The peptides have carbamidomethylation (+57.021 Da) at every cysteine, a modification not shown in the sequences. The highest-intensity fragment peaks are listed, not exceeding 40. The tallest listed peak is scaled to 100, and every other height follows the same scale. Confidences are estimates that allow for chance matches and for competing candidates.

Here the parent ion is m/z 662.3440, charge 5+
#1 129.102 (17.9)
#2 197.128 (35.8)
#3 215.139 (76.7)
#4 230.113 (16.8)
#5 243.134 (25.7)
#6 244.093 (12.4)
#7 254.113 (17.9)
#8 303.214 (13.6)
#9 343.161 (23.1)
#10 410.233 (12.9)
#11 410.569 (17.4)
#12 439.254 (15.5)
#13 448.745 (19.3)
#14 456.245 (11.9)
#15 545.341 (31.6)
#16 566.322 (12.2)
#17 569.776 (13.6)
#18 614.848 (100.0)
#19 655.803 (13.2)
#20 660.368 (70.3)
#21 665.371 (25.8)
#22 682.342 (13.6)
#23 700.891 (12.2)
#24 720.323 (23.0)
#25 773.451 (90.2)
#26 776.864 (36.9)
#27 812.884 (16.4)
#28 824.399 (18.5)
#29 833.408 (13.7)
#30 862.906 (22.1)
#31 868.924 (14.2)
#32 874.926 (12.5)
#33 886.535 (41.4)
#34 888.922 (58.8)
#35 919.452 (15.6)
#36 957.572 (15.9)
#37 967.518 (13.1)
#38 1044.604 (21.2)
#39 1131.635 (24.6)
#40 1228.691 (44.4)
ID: ELLTQMGHLYGHVADELATPSSAILDIERK 0.90
PTMs: none; Formula: C145H235N39O47S; Calculated monoisotopic mass: 3306.6918 Da; Explained intensity: 74%; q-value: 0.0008; Observed mass: 3306.684 Da
Assignments: 303.214 is y2; 545.341 is y4; 660.368 is y5; 773.451 is y6; 886.535 is y7; 957.572 is y8; 1044.604 is y9; 1131.635 is y10; 566.322 is y10(2+); 1228.691 is y11; 614.848 is y11(2+); 410.233 is y11(3+); 665.371 is y12(2+); 700.891 is y13(2+); 243.134 is b2; 833.408 is b15(2+); 129.102 is y1-H2O; 439.254 is b4-H2O; 824.399 is b15-H2O(2+); 888.922 is b16-H2O(2+); 215.139 is a2; 230.113 is int TQ; 343.161 is int PSSA; 456.245 is int PSSAI; 410.569 is y11(3+) iso1

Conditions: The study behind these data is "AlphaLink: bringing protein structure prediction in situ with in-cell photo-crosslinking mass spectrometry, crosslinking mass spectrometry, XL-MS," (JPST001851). The origin of the sample is Escherichia coli. Photo-leucine labelled E. coli UV-crosslinked in cells; membrane enrichment, SDS-PAGE in-gel trypsin digestion, SCX then SEC fractionation; C18 nanoLC on Orbitrap Fusion Lumos, DDA, decision-tree HCD, Orbitrap MS2. Recorded for this sample: run type: fraction series; strain: K12; material: cells; treatment: photo-leucine labelling and in-cell UV crosslinking; dose: 0.75 mM photo-leucine; time: 22 h growth; medium: M9 minimal medium with 0.2% glucose; extract: membrane fraction, crosslinked peptides enriched by SCX and SEC; fraction: SCX20_SEC6. The proteins were cleaved with trypsin. MS used: Orbitrap Fusion Lumos.